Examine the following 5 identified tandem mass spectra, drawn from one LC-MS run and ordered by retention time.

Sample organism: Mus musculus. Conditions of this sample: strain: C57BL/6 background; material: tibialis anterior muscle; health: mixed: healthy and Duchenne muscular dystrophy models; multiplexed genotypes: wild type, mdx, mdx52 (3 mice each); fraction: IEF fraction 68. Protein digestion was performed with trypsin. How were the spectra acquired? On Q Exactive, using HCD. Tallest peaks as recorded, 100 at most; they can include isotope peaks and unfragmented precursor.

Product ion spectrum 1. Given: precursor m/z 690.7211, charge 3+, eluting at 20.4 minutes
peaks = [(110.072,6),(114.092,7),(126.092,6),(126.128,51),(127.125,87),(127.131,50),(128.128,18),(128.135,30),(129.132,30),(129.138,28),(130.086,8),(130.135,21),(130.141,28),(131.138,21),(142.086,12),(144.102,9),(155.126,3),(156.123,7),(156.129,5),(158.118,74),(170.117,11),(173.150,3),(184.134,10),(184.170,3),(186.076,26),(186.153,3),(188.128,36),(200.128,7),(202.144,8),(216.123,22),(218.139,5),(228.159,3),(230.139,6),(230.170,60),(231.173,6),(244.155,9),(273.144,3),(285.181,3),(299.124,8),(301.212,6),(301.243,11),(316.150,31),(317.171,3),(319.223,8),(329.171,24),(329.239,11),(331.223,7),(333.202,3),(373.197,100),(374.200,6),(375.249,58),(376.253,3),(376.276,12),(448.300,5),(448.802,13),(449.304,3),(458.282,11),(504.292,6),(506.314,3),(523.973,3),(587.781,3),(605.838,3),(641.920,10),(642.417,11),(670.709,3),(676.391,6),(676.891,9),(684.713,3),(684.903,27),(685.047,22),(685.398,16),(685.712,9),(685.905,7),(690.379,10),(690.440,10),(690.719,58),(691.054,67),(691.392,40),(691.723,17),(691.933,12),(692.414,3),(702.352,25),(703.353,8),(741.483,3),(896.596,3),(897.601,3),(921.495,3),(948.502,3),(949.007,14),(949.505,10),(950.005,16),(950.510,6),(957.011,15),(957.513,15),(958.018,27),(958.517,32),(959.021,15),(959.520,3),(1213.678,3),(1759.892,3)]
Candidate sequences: {"[TMT6plex]-VEEDSNRDYK[TMT6plex]K[TMT6plex]": "probable"}
Peak identities: 126.128 is reporter, 127.125 is reporter, 127.131 is reporter, 128.128 is reporter, 128.135 is reporter, 129.132 is reporter, 129.138 is reporter, 130.135 is reporter, 130.141 is reporter, 131.138 is reporter, 230.170 is intact tag, 231.173 is intact tag isotope, 301.243 is a1, 329.239 is b1, 376.276 is y1, 448.802 is y3++, 449.304 is y3++ isotope, 458.282 is b2, 506.314 is y4++, 587.781 is b8++, 676.391 is y7-NH3++, 676.891 is y7-NH3++ isotope, 684.713 is prec-H2O+++, 684.903 is y7++, 685.047 is prec-NH3+++, 690.719 is prec+++, 691.054 is prec+++ isotope, 691.392 is prec+++ 2nd isotope, 691.723 is prec+++ 3rd isotope, 702.352 is b4, 703.353 is b4 isotope, 896.596 is y3, 897.601 is y3 isotope

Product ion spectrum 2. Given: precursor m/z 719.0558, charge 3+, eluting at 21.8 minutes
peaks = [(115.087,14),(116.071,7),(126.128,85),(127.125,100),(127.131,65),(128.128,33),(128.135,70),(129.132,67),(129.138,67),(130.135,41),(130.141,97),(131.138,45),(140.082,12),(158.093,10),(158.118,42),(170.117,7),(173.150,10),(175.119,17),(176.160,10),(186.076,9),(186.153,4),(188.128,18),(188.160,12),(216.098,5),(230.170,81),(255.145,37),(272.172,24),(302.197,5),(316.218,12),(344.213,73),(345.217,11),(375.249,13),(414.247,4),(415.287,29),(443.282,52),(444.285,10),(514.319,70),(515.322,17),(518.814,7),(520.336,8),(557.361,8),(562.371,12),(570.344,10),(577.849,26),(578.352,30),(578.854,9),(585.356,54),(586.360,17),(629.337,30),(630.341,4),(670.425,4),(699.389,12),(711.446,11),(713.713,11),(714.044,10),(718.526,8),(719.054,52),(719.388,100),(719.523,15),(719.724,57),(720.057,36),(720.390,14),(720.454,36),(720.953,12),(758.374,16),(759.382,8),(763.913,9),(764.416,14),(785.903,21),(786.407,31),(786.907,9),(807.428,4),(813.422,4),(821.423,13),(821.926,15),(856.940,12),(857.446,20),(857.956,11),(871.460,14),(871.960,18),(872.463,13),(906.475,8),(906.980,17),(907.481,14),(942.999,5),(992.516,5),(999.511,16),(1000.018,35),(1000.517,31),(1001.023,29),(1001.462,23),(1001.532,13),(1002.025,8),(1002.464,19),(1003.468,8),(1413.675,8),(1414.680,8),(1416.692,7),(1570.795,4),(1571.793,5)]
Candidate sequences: {"[TMT6plex]-NVAAPK[TMT6plex]DNEESQAAPR": "secure"}
Peak identities: 126.128 is reporter, 127.125 is reporter, 127.131 is reporter, 128.128 is reporter, 128.135 is reporter, 129.132 is reporter, 129.138 is reporter, 130.135 is reporter, 130.141 is reporter, 131.138 is reporter, 158.093 is y1-NH3, 175.119 is y1, 216.098 is SQ internal, 230.170 is intact tag, 255.145 is y2-NH3, 272.172 is y2, 316.218 is a1, 344.213 is b1, 345.217 is b1 isotope, 414.247 is y4, 415.287 is a2, 443.282 is b2, 444.285 is b2 isotope, 514.319 is b3, 515.322 is b3 isotope, 520.336 is b6++, 557.361 is a4, 570.344 is PK[TMT6plex]D internal, 577.849 is b7++, 578.352 is b7++ isotope, 578.854 is b7++ 2nd isotope, 585.356 is b4, 586.360 is b4 isotope, 629.337 is y6, 630.341 is y6 isotope, 699.389 is b9++, 719.054 is prec+++, 719.388 is prec+++ isotope, 719.724 is prec+++ 2nd isotope, 720.057 is prec+++ 3rd isotope, 758.374 is y7, 759.382 is y7 isotope, 763.913 is b10++, 764.416 is b10++ isotope, 785.903 is y12++, 786.407 is y12++ isotope, 786.907 is y12++ 2nd isotope, 807.428 is b11++, 821.423 is y13++, 821.926 is y13++ isotope, 856.940 is y14++, 857.446 is y14++ isotope, 871.460 is b12++, 871.960 is b12++ isotope, 872.463 is b12++ 2nd isotope, 906.475 is y15++, 906.980 is b13++, 907.481 is b13++ isotope, 1001.462 is y9, 1002.464 is y9 isotope, 1003.468 is y9 2nd isotope, 1570.795 is y12, 1571.793 is y12 isotope

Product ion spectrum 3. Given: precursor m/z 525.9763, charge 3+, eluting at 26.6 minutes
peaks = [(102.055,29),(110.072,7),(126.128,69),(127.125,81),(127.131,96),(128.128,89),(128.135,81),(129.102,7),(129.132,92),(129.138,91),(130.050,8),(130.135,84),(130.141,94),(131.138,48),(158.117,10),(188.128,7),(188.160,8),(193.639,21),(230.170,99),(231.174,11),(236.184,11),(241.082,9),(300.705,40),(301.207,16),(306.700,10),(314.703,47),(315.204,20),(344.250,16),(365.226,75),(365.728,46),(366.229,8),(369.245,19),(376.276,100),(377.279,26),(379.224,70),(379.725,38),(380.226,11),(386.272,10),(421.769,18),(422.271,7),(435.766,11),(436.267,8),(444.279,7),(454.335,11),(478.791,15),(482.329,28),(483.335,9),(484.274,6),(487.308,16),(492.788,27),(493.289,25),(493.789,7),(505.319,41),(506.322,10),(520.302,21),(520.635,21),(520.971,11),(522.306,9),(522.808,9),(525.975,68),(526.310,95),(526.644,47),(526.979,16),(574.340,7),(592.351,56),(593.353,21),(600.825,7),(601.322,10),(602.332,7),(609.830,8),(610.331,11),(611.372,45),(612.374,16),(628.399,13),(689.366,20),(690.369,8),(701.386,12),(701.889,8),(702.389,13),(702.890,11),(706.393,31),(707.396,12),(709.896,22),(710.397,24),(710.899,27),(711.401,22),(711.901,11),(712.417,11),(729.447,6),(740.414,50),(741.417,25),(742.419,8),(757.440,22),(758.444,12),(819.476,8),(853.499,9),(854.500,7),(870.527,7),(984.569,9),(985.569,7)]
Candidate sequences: {"[TMT6plex]-RLEELNSEK[TMT6plex]": "secure"}
Peak identities: 102.055 is Imm-E, 126.128 is reporter, 127.125 is reporter, 127.131 is reporter, 128.128 is reporter, 128.135 is reporter, 129.132 is reporter, 129.138 is reporter, 130.135 is reporter, 130.141 is reporter, 131.138 is reporter, 193.639 is b1++, 230.170 is intact tag, 231.174 is intact tag isotope, 314.703 is b3++, 315.204 is b3++ isotope, 376.276 is y1, 377.279 is y1 isotope, 379.224 is b4++, 379.725 is b4++ isotope, 380.226 is b4++ 2nd isotope, 386.272 is b1, 435.766 is b5++, 436.267 is b5++ isotope, 482.329 is b2-NH3, 483.335 is b2-NH3 isotope, 484.274 is b6-NH3++, 487.308 is y2-H2O, 492.788 is b6++, 493.289 is b6++ isotope, 493.789 is b6++ 2nd isotope, 505.319 is y2, 506.322 is y2 isotope, 520.302 is prec-NH3+++, 520.635 is prec-NH3+++ isotope, 520.971 is prec-NH3+++ 2nd isotope, 525.975 is prec+++, 526.310 is prec+++ isotope, 526.644 is prec+++ 2nd isotope, 526.979 is prec+++ 3rd isotope, 574.340 is y3-H2O, 592.351 is y3, 593.353 is y3 isotope, 600.825 is b8++, 601.322 is b8++ isotope, 611.372 is b3-NH3, 612.374 is b3-NH3 isotope, 628.399 is b3, 689.366 is y4-NH3, 690.369 is y4-NH3 isotope, 706.393 is y4, 707.396 is y4 isotope, 729.447 is a4, 740.414 is b4-NH3, 741.417 is b4-NH3 isotope, 742.419 is b4-NH3 2nd isotope, 757.440 is b4, 758.444 is b4 isotope, 819.476 is y5, 853.499 is b5-NH3, 854.500 is b5-NH3 isotope, 870.527 is b5, 984.569 is b6, 985.569 is b6 isotope

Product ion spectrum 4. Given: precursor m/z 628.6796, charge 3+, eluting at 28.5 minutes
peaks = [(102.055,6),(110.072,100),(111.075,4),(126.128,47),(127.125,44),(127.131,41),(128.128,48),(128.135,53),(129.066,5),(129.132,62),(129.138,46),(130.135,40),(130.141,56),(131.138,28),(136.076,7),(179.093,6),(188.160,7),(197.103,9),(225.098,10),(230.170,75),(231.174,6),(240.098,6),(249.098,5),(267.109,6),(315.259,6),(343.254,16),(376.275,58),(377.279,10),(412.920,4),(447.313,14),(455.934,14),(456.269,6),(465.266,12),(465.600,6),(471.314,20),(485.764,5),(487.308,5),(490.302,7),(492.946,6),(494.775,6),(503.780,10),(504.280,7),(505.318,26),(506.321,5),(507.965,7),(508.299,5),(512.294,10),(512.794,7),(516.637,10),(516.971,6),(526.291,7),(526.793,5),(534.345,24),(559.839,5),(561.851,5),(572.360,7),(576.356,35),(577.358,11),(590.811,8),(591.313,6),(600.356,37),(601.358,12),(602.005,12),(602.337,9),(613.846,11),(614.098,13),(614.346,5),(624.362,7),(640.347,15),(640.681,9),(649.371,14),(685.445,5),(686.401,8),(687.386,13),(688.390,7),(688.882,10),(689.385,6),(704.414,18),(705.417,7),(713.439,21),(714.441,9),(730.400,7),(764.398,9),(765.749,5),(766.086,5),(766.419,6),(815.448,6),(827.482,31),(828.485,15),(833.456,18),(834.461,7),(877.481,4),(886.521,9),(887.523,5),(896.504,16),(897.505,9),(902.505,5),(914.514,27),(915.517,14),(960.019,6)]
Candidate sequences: {"[TMT6plex]-LQELNSHEQAEK[TMT6plex]": "secure"}
Peak identities: 102.055 is Imm-E, 110.072 is Imm-H, 111.075 is Imm-H isotope, 126.128 is reporter, 127.125 is reporter, 127.131 is reporter, 128.128 is reporter, 128.135 is reporter, 129.132 is reporter, 129.138 is reporter, 130.135 is reporter, 130.141 is reporter, 131.138 is reporter, 197.103 is SH-CO internal, 225.098 is SH internal, 230.170 is intact tag, 231.174 is intact tag isotope, 249.098 is HE-H2O internal, 267.109 is HE internal, 315.259 is a1, 343.254 is b1, 376.275 is y1, 377.279 is y1 isotope, 471.314 is b2, 485.764 is y6++, 487.308 is y2-H2O, 505.318 is y2, 506.321 is y2 isotope, 526.291 is b7++, 526.793 is b7++ isotope, 572.360 is a3, 576.356 is y3, 577.358 is y3 isotope, 590.811 is b8++, 591.313 is b8++ isotope, 600.356 is b3, 601.358 is b3 isotope, 685.445 is a4, 686.401 is y4-H2O, 687.386 is y4-NH3, 688.390 is y4-NH3 isotope, 704.414 is y4, 705.417 is y4 isotope, 713.439 is b4, 714.441 is b4 isotope, 815.448 is y5-H2O, 827.482 is b5, 828.485 is b5 isotope, 833.456 is y5, 834.461 is y5 isotope, 886.521 is a6, 887.523 is a6 isotope, 896.504 is b6-H2O, 897.505 is b6-H2O isotope, 914.514 is b6, 915.517 is b6 isotope

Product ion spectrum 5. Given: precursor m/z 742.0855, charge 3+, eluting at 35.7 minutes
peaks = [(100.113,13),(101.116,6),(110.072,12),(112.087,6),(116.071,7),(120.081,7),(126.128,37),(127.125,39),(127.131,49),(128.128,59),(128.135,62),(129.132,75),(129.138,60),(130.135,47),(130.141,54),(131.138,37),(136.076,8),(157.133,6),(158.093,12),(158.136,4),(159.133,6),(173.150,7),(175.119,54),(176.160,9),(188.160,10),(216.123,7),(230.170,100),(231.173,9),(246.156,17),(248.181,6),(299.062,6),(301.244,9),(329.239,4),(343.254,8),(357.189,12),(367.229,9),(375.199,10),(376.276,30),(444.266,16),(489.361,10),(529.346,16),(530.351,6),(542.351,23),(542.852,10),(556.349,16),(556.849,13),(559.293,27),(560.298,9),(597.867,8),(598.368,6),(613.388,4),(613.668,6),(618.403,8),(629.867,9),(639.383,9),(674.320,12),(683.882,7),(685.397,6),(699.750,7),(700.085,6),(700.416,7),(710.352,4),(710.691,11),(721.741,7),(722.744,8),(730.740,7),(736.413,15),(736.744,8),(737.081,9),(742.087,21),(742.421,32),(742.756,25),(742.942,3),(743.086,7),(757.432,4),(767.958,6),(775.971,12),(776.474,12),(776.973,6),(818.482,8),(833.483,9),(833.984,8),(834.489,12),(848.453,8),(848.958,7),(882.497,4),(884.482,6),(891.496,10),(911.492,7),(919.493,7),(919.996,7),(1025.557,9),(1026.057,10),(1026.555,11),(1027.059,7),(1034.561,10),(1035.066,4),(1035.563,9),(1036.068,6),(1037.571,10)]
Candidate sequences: {"[TMT6plex]-VDDDRK[TMT6plex]HEIEAAIVR": "secure"}
Peak identities: 110.072 is Imm-H, 112.087 is Imm-R-NH3, 126.128 is reporter, 127.125 is reporter, 127.131 is reporter, 128.128 is reporter, 128.135 is reporter, 129.132 is reporter, 129.138 is reporter, 130.135 is reporter, 130.141 is reporter, 131.138 is reporter, 158.093 is y1-NH3, 175.119 is y1, 230.170 is intact tag, 231.173 is intact tag isotope, 301.244 is a1, 329.239 is b1, 444.266 is b2, 529.346 is y5, 530.351 is y5 isotope, 559.293 is b3, 560.298 is b3 isotope, 674.320 is b4, 736.413 is prec-NH3+++, 736.744 is prec-NH3+++ isotope, 737.081 is prec-NH3+++ 2nd isotope, 742.087 is prec+++, 742.421 is prec+++ isotope, 742.756 is prec+++ 2nd isotope, 743.086 is prec+++ 3rd isotope, 775.971 is y11++, 776.474 is y11++ isotope, 776.973 is y11++ 2nd isotope, 833.483 is y12++, 833.984 is y12++ isotope, 834.489 is y12++ 2nd isotope, 848.453 is b10++, 848.958 is b10++ isotope, 882.497 is y8-H2O, 919.493 is b12++, 919.996 is b12++ isotope, 1037.571 is y9